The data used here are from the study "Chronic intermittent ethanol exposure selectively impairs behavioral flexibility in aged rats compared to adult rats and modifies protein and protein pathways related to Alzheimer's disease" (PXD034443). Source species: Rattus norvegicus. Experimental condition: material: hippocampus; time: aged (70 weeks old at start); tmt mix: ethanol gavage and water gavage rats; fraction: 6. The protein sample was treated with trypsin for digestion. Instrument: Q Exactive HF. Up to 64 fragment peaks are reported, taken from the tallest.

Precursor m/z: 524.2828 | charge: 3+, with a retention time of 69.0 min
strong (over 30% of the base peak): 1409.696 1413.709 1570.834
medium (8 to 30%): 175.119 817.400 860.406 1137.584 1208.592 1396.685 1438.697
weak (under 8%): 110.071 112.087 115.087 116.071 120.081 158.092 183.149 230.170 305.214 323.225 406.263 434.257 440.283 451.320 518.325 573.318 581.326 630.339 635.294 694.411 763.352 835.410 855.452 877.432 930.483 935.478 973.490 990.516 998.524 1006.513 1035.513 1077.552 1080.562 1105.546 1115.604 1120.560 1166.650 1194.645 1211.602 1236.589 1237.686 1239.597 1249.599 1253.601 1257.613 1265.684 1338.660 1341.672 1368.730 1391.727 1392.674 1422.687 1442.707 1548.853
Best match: no confident match
Neutral mass: 1569.827 Da